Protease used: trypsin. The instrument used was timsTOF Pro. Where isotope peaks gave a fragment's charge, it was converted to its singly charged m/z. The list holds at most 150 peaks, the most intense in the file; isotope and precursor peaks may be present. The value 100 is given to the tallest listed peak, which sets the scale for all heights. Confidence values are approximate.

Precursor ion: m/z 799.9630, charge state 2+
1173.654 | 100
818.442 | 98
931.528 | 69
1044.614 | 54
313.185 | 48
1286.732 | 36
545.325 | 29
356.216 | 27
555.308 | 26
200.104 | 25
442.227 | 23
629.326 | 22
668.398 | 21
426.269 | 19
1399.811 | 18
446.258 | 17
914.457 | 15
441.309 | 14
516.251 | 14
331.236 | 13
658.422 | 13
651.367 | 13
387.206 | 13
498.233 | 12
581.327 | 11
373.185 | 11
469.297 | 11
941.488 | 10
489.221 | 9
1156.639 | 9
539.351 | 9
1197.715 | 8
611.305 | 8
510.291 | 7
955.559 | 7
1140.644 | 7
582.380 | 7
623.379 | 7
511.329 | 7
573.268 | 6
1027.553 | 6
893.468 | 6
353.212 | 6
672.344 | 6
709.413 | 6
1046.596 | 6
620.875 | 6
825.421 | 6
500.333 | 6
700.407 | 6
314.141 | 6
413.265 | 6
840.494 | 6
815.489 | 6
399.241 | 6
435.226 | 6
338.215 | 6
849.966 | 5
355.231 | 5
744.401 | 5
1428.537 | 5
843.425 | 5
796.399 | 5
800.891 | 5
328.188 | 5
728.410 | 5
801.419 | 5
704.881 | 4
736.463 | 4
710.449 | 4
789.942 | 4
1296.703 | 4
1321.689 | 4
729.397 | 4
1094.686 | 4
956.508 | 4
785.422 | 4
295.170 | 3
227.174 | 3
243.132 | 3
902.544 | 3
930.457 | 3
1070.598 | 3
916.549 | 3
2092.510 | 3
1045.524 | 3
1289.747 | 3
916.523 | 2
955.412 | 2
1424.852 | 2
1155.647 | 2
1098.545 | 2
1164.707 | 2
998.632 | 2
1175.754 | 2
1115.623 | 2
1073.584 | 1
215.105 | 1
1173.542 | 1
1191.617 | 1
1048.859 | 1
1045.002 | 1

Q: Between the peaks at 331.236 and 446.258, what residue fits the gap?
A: The gap comes to 115.022. The residue that fits is aspartate (D), residue mass 115.027.

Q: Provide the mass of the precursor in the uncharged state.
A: 1597.911 Da [(m/z − 1.00728) × 2].

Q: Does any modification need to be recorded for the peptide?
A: Reportable modification: yes; carbamidomethylation on C8.

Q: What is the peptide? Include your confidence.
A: AQIIELLC(+57.02)IVDALK (0.99)

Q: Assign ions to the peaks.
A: 200.104 b2, 227.174 internal-II, 243.132 internal-IE, 295.170 b3-H2O, 313.185 b3, 328.188 internal-IVD, 331.236 y3, 355.231 internal-QII, 356.216 internal-IIE, 387.206 internal-LLC(+57.02), 426.269 b4, 446.258 y4, 469.297 internal-IIEL, 545.325 y5, 555.308 b5, 651.367 b6-NH3, 658.422 y6, 668.398 b6, 700.407 y12++, 818.442 y7, 931.528 y8, 1044.614 y9, 1155.647 y10-H2O, 1156.639 y10-NH3, 1173.654 y10, 1286.732 y11, 1321.689 b12-H2O, 1399.811 y12

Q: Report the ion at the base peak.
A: m/z 1173.654 represents y10, namely the last 10 residues (ELLCIVDALK), charge 1+.

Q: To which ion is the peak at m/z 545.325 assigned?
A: For m/z 545.325, the assignment is y5: the last 5 residues (VDALK), charge 1+.

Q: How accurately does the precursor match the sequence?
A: Since the calculated m/z is 799.9629, the error works out to +0.1 ppm.